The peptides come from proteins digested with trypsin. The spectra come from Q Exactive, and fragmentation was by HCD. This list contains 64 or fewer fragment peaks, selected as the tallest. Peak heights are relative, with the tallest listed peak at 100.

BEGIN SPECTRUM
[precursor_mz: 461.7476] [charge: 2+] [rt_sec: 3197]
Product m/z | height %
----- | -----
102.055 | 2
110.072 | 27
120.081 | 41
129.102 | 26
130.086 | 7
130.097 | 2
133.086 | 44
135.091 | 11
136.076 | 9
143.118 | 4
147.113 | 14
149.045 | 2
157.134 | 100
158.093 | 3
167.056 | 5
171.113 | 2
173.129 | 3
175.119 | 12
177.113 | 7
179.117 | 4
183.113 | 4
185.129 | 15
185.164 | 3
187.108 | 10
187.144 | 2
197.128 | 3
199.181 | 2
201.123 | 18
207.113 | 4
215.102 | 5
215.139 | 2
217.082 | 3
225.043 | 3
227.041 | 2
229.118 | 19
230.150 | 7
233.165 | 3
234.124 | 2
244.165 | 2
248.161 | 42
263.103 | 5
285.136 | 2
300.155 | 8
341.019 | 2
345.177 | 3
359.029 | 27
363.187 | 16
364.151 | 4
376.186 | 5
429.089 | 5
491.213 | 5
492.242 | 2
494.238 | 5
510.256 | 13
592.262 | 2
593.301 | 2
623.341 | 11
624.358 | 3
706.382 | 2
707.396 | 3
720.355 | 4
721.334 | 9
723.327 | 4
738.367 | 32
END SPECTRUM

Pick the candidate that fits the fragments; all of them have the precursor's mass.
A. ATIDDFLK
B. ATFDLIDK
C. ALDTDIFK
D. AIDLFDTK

Candidate D: AIDLFDTK. The b and y ions that match come to 1 for A, 1 for B, 5 for C and 8 for D.

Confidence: high, 99%
Matched peaks: 120.081 is immonium F, 129.102 is y1-H2O, 130.086 is y1-NH3, 147.113 is y1, 157.134 is a2, 185.129 is b2, 201.123 is int ID-CO, 217.082 is int DT, 229.118 is int ID, 230.150 is y2-H2O, 248.161 is y2, 263.103 is int FD, 300.155 is b3, 345.177 is y3-H2O, 363.187 is y3, 364.151 is int FDT, 376.186 is int DLF, 491.213 is int DLFD, 492.242 is y4-H2O, 510.256 is y4, 623.341 is y5, 720.355 is y6-H2O, 721.334 is y6-NH3, 738.367 is y6